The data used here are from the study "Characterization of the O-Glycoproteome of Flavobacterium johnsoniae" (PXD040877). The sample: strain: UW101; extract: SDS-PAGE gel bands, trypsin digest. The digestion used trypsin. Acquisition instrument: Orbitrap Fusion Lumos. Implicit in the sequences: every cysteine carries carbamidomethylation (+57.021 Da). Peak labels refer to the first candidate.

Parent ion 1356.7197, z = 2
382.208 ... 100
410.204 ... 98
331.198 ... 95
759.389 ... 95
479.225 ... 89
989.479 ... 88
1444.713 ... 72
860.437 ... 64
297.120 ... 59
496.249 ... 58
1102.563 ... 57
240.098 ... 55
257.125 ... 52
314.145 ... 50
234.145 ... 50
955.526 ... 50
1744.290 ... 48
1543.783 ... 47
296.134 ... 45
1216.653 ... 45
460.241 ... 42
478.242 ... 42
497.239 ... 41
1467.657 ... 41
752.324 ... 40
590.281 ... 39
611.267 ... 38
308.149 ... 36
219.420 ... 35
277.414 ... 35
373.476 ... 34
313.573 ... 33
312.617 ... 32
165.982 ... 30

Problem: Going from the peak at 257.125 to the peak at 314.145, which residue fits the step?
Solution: Between the peaks lies a gap of 57.020, matching glycine (G), for which the residue mass is 57.021.

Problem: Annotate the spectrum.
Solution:
m/z 234.15: y2
m/z 240.10: b2-NH3
m/z 257.13: b2
m/z 296.13: b3-H2O
m/z 297.12: b3-NH3
m/z 314.15: b3
m/z 331.20: y3
m/z 410.20: b4-NH3
m/z 460.24: y4
m/z 496.25: b5-H2O
m/z 497.24: b5-NH3
m/z 759.39: y7
m/z 860.44: y8
m/z 955.53: b9
m/z 989.48: y9
m/z 1102.56: y10
m/z 1444.71: y13
m/z 1543.78: y14

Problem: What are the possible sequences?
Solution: QQGISIVQTLTVNDIIETGIEEPSK
Assignment confidence: 0.99

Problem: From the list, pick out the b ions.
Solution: b2, b3 and b9.

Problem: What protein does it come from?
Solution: Uncharacterized protein (Fjoh_2068, A5FI74), residues 513 to 537.